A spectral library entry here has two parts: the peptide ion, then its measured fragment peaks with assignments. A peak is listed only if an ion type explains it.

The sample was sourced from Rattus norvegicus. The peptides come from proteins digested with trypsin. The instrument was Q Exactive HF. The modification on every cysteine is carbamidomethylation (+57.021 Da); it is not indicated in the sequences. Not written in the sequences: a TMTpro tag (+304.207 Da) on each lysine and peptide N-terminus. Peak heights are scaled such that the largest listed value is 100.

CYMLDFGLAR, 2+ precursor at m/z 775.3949
1549.783 (100) <precursor>
563.330 (95) <y5>
987.461 (33) <b5>
175.119 (27) <y1>
120.081 (26) <immonium F>
759.350 (15) <b3>
136.076 (14) <immonium Y>
1191.551 (13) <b7>
305.215 (13) <cleaved tag>
1085.546 (12) <y9>
628.309 (9) <b2>
465.245 (8) <b1>
229.130 (6) <y2-NH3>
678.357 (6) <y6>
922.482 (6) <y8>
158.092 (6) <y1-NH3>
872.433 (5) <b4>
791.444 (4) <y7>
416.262 (4) <y4>
546.304 (4) <y5-NH3>
1134.527 (4) <b6>
Confidence: 0.99

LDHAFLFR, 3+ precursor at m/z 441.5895
110.071 (100) <immonium H>
533.325 (72) <b2>
418.298 (53) <b1>
305.214 (25) <cleaved tag>
670.384 (22) <b3>
120.081 (20) <immonium F>
653.377 (17) <y5>
175.119 (16) <y1>
582.340 (13) <y4>
435.272 (11) <y3>
390.304 (11) <a1>
305.161 (10) <y2-NH3>
642.390 (8) <a3>
158.092 (5) <y1-NH3>
233.165 (5) <int(FL-CO)>
322.188 (5) <y2>
261.159 (4) <int(FL)>
418.248 (4) <y3-NH3>
219.113 (3) <int(AF)>
191.118 (3) <int(AF-CO)>
253.093 (3) <int(DH)>
225.098 (3) <int(DH-CO)>
332.197 (2) <int(AFL)>
790.435 (2) <y6>
371.214 (2) <b4++>
112.087 (2) <immonium R-NH3>
209.103 (2) <int(HA)>
326.690 (2) <b3-H2O++>
Confidence: 0.99

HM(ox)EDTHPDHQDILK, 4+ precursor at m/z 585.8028
110.071 (100) <immonium H>
451.320 (82) <y1>
564.404 (72) <y2>
1599.711 (43) <b11-CH4SO>
769.380 (35) <b4-CH4SO>
593.232 (31) <int(PDHQD)>
414.278 (21) <a1>
1663.709 (21) <b11>
833.377 (20) <b4>
305.215 (20) <cleaved tag>
1283.566 (18) <b8>
1219.567 (18) <b8-CH4SO>
677.489 (18) <y3>
1007.486 (15) <b6-CH4SO>
221.641 (15) <b1++>
792.518 (14) <y4>
1420.627 (13) <b9>
1392.630 (13) <a9>
1356.627 (13) <b9-CH4SO>
381.152 (12) <int(DHQ)>
934.427 (11) <b5>
870.428 (10) <b5-CH4SO>
1071.486 (10) <b6>
350.146 (9) <int(HPD)>
589.310 (9) <b2>
1043.493 (7) <a6>
Confidence: 0.99

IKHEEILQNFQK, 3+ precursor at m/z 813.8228
1245.745 (100) <b5>
1358.829 (80) <b6>
1471.916 (47) <b7>
1714.014 (40) <b9>
451.320 (39) <y1>
1599.973 (37) <b8>
840.490 (37) <y4>
1330.834 (28) <a6>
726.448 (27) <y3>
1116.702 (26) <b4>
579.379 (25) <y2>
968.549 (23) <y5>
1081.633 (22) <y6>
305.214 (20) <cleaved tag>
418.299 (18) <b1>
1217.750 (17) <a5>
987.659 (16) <b3>
850.600 (15) <b2>
1861.080 (13) <b10>
951.523 (12) <y5-NH3>
1989.140 (12) <b11>
1443.920 (10) <a7>
2022.164 (9) <y11>
562.352 (8) <y2-NH3>
390.304 (7) <a1>
Confidence: 0.99

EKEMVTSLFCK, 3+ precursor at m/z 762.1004
758.419 (100) <y3>
1413.791 (98) <b7>
1126.642 (96) <b4>
120.081 (87) <immonium F>
611.352 (81) <y2>
451.320 (77) <y1>
1225.711 (77) <b5>
1395.780 (71) <b7-H2O>
1326.759 (70) <b6>
1059.583 (63) <y6>
1526.875 (58) <b8>
1508.865 (52) <b8-H2O>
995.602 (49) <b3>
958.536 (48) <y5>
1673.943 (35) <b9>
305.214 (34) <cleaved tag>
871.503 (33) <y4>
1498.879 (31) <a8>
1197.716 (28) <a5>
434.257 (24) <b1>
1098.647 (23) <a4>
1158.651 (22) <y7>
1851.037 (19) <y10>
1308.748 (18) <b6-H2O>
1289.694 (16) <y8>
1385.794 (15) <a7>
Confidence: 0.99

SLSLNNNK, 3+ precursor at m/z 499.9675
592.363 (100) <b3>
574.352 (53) <b3-H2O>
451.320 (50) <y1>
505.331 (45) <b2>
305.214 (44) <cleaved tag>
392.247 (35) <b1>
705.447 (26) <b4>
565.364 (25) <y2>
819.490 (17) <b5>
679.406 (12) <y3>
687.436 (12) <b4-H2O>
487.320 (11) <b2-H2O>
776.422 (10) <y4-NH3>
662.380 (10) <y3-NH3>
677.452 (10) <a4>
477.336 (9) <a2>
564.369 (9) <a3>
173.128 (7) <int(LS-CO)>
548.336 (7) <y2-NH3>
229.093 (5) <int(NN)>
228.134 (4) <int(LN)>
364.252 (4) <a1>
916.506 (3) <b6-NH3>
793.448 (3) <y4>
791.494 (3) <a5>
933.534 (3) <b6>
201.123 (2) <int(LS)>
Confidence: 0.99